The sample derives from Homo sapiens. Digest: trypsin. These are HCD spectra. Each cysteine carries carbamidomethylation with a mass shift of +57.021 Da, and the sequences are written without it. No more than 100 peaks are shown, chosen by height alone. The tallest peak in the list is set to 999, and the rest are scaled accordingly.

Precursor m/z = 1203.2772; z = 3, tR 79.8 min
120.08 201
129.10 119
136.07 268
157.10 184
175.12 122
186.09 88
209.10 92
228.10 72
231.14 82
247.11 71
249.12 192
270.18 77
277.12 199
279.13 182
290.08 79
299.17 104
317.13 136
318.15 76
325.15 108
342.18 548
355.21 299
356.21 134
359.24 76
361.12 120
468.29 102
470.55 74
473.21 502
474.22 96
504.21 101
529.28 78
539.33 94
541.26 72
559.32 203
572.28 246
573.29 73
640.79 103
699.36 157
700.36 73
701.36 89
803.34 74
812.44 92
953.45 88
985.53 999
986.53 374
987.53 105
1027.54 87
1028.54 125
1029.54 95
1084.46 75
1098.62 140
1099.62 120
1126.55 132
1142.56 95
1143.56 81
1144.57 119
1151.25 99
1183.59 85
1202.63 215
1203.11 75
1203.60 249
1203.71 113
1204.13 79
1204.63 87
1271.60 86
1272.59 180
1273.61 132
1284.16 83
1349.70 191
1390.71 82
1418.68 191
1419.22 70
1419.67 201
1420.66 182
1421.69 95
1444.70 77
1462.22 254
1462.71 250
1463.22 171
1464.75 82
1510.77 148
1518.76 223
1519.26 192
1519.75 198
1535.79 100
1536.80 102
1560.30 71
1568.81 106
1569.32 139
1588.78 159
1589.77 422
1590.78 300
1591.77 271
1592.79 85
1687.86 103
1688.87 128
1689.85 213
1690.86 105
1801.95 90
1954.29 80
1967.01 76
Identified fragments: 175.12 [y1 +R] | 359.24 [y3 +LA] | 559.32 [y5 +AE] | 985.53 [y9] | 1098.62 [y10 +L] | 1349.70 [y12 +NH] | 1464.75 [y13 +D] | 1535.79 [y14 +A] | 1126.55 [y20++] | 1462.22 [y27++] | 1518.76 [y28++ +L] | 157.10 [b1 +[Carbamyl]-L] | 342.18 [b3 +GQ] | 473.21 [b4 +M] | 572.28 [b5 +V] | 1144.57 [b11] | 325.15 [b3-NH3] | 129.10 [a1] | 270.18 [internal VLG] | 317.13 [internal GQM] | 474.22 [internal KSEE] | 573.29 [b5 13C] | 986.53 [y9 13C] | 987.53 [y9 13C2] | 1099.62 [y10 13C] | 1462.71 [y27++ 13C] | 1463.22 [y27++ 13C2] | 1519.26 [y28++ 13C] | 1519.75 [y28++ 13C2] | 1536.80 [y14 13C]
Match: [Carbamyl]-LGQMVLSGVDTVLGKSEEWADNHLPLTDAELAR - probable, 90%
Mods: carbamylation on the N-terminus | Molecular formula: C156H251N43O53S | Share of listed intensity explained: 41% | Bond coverage: 15 of 32 | Source protein: Perilipin-3 (PLIN3, O60664) | Residues: 181-213 | Protein's organism: Homo sapiens | Observed mass: 3606.810 Da | Residues the ladder does not order: G2-Q3, S7-T11, V12-L13, G14-W19, N22-H23, P25-D28, A29-E30, L31-A32